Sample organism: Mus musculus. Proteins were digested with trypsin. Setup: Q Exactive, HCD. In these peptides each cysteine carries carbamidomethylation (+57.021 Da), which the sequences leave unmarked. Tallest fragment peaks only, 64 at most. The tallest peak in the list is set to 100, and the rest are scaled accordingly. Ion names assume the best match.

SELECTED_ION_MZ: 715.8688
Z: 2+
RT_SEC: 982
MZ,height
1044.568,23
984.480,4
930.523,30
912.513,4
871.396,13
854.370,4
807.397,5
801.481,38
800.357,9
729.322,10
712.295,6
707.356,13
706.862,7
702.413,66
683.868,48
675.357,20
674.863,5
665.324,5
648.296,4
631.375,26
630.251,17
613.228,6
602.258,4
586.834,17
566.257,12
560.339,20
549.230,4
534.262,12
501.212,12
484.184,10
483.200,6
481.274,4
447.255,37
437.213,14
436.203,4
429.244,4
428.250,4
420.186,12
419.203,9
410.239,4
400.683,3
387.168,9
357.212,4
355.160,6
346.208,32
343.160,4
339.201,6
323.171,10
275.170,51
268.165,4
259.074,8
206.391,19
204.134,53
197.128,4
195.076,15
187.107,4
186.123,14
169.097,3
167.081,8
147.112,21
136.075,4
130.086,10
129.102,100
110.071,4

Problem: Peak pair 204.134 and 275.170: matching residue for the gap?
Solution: The peaks are 71.036 apart, matching alanine (A) with residue mass 71.037.

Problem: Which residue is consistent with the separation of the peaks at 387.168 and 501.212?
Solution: A difference of 114.044 is observed; it matches asparagine (N), residue mass 114.043.

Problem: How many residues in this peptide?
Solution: Residue count: 14.

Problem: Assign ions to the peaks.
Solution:
ion	m/z
y1-H2O	129.102
y1-NH3	130.086
y1	147.112
y2-H2O	186.123
y2-NH3	187.107
b2-CH4SO	195.076
y2	204.134
b2	259.074
y3	275.170
b3-CH4SO	323.171
NEV internal	343.160
y4	346.208
AALT internal	357.212
b3	387.168
b7²⁺	400.683
y5-H2O	429.244
b8²⁺	436.203
b4-CH4SO	437.213
y5	447.255
b4-H2O	483.200
b4-NH3	484.184
b4	501.212
b10-H2O²⁺	534.262
y6	560.339
b5-CH4SO	566.257
y12²⁺	586.834
a5	602.258
b5-NH3	613.228
b5	630.251
y7	631.375
b6-CH4SO	665.324
p-CH4SO²⁺	683.868
y8	702.413
p-H2O²⁺	706.862
p-NH3²⁺	707.356
b6-NH3	712.295
b6	729.322
b7	800.357
y9	801.481
b8-CH4SO	807.397
b8-NH3	854.370
b8	871.396
y10-H2O	912.513
y10	930.523
b9	984.480
y11	1044.568

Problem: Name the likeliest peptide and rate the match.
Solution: [Gln->pyro-Glu]-QM[Oxidation]KNEVAALTAAGK
Confidence: almost certain